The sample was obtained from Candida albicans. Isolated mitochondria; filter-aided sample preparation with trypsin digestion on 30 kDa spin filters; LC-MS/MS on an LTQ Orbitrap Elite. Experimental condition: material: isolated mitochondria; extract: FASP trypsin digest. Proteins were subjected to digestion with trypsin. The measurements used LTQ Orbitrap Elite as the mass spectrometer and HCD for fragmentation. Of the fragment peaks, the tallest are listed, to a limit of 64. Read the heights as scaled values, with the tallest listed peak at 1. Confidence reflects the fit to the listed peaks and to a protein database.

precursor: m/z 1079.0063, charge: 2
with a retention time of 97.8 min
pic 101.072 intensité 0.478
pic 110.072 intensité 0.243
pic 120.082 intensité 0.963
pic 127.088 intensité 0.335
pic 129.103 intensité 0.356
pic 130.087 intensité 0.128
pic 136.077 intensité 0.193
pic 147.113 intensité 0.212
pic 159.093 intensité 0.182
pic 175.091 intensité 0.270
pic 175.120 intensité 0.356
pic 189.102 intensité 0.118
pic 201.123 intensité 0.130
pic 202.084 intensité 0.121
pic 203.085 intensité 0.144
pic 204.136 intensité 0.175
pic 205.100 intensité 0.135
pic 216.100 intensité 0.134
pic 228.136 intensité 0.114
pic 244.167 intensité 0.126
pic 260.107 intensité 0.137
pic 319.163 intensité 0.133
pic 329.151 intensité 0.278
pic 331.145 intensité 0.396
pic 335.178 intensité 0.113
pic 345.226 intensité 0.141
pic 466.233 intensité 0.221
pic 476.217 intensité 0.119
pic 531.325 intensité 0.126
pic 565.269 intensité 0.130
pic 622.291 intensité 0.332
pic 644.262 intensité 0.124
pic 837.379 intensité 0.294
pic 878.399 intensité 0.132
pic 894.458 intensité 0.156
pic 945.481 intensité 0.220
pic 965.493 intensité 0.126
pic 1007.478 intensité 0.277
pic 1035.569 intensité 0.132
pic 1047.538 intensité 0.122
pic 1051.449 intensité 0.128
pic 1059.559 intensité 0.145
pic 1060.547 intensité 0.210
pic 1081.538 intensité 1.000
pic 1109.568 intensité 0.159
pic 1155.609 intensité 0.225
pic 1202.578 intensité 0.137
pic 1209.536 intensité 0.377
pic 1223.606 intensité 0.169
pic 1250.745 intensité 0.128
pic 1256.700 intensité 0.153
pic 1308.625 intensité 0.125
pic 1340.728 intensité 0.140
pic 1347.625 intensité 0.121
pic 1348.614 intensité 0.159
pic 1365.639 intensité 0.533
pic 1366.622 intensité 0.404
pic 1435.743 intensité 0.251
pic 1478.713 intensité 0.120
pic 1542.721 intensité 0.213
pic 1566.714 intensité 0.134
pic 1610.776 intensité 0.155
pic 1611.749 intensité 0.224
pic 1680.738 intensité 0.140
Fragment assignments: 147.113 is y1 +K; 335.178 is y3 +GM; 565.269 is y5 +TE; 622.291 is y6 +G; 837.379 is y8 +TN; 1007.478 is y10 +GI; 1209.536 is y12 +SD; 1308.625 is y13 +V; 1365.639 is y14 +G; 1478.713 is y15 +I; 203.085 is b2 +AM; 331.145 is b3 +Q; 129.103 is y1-H2O; 130.087 is y1-NH3; 1347.625 is y14-H2O; 1348.614 is y14-NH3; 175.091 is a2; 101.072 is imm(Q); 120.082 is imm(F)
Proposed sequence: AMQFNSIGVSDGITNGTEGMK
Match confidence: 0.99
Competing matches: none
Modifications: none
Precursor error: +4.7 ppm
Bonds covered: 12 of 20
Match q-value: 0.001
Protein: dihydroxy-acid dehydratase (ILV3, Q5AJY2)
Position in protein: 94-114
Taxon: Candida albicans
Order not shown by the fragments: A1-M2, F4-S6, S10-D11, G12-I13, T14-N15, T17-E18, G19-M20